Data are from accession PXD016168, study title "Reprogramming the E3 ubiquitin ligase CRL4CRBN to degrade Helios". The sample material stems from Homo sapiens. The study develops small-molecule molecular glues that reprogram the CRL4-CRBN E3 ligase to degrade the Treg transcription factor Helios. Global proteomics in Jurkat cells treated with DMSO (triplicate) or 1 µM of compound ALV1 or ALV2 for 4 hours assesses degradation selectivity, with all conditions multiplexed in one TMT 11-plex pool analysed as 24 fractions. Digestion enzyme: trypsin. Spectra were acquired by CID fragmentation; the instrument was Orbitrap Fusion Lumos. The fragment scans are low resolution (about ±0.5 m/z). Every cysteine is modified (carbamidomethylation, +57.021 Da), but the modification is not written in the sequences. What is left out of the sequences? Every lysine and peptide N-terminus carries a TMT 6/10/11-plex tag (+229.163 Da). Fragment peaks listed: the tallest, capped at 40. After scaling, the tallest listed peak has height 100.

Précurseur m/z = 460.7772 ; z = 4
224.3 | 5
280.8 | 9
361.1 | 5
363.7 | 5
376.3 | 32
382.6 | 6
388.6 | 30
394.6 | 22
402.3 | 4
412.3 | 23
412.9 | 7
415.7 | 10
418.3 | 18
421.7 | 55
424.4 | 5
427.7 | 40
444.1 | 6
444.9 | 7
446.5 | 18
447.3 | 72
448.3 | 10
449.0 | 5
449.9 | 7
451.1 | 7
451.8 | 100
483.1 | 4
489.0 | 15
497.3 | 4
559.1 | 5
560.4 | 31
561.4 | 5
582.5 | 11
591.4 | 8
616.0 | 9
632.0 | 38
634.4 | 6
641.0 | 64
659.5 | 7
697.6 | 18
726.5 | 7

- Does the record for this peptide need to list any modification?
  No modification to report.

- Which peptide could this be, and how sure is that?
  GHSVVFHSTVIAK
Estimated probability: 99%

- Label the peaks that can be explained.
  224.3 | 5 y2²⁺
280.8 | 9 y3²⁺
361.1 | 5 none
363.7 | 5 none
376.3 | 32 y1
382.6 | 6 none
388.6 | 30 none
394.6 | 22 b9³⁺
402.3 | 4 none
412.3 | 23 none
412.9 | 7 none
415.7 | 10 none
418.3 | 18 none
421.7 | 55 none
424.4 | 5 none
427.7 | 40 b10³⁺
444.1 | 6 none
444.9 | 7 none
446.5 | 18 none
447.3 | 72 y2
448.3 | 10 y2 13C
449.0 | 5 none
449.9 | 7 none
451.1 | 7 none
451.8 | 100 none
483.1 | 4 none
489.0 | 15 none
497.3 | 4 b7²⁺
559.1 | 5 none
560.4 | 31 y3
561.4 | 5 y3 13C
582.5 | 11 b9-H2O²⁺ or a4
591.4 | 8 b9²⁺
616.0 | 9 y9²⁺
632.0 | 38 b10-H2O²⁺
634.4 | 6 none
641.0 | 64 b10²⁺
659.5 | 7 y4
697.6 | 18 b11²⁺
726.5 | 7 none

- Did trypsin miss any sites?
  None.